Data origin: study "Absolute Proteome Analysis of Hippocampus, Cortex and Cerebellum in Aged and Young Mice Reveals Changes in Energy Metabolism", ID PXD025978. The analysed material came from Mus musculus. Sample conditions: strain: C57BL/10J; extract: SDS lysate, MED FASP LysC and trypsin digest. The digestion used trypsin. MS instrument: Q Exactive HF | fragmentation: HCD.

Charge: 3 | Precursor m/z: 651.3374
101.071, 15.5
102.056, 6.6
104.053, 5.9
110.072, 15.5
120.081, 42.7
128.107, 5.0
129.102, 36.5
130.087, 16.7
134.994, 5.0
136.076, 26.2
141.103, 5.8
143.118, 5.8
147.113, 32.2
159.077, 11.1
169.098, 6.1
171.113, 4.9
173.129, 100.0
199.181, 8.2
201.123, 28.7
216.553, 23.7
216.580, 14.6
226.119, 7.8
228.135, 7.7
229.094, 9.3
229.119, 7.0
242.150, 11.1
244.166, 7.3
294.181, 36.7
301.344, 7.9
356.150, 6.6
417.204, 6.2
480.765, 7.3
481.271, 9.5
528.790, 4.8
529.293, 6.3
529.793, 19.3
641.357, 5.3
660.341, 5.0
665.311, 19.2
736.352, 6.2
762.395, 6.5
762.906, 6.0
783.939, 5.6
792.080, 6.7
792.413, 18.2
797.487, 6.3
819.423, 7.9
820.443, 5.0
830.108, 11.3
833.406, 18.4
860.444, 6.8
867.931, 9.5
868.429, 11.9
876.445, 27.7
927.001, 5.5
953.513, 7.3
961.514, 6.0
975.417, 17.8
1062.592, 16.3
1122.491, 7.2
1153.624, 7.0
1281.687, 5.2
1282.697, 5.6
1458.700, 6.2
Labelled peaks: imm(Q) = 101.071; imm(F) = 120.081; y1-H2O = 129.102; y1-NH3 = 130.087; y1 = 147.113; a2 = 173.129; b2 = 201.123; y2 = 294.181; y10++ = 641.357; y12++ = 762.395; y13++ = 819.423; y14-NH3++ = 867.931; y14-NH3++ isotope = 868.429; y14++ = 876.445; y7 = 953.513; y9 = 1153.624; y10 = 1281.687; y10 isotope = 1282.697
Putative IDs:
1. TVNNNQQSLFQRLDFK - 99%
Molecular formula: C85H134N26O27; Theoretical neutral mass: 1950.9912 Da; Error: -0.4 ppm; Intensity explained: 48%; Cleavages seen: 8 of 15; Protein: Lysosomal-trafficking regulator (Lyst, P97412); Position in protein: 2851-2866; Organism: Mus musculus; Measured neutral mass: 1950.990 Da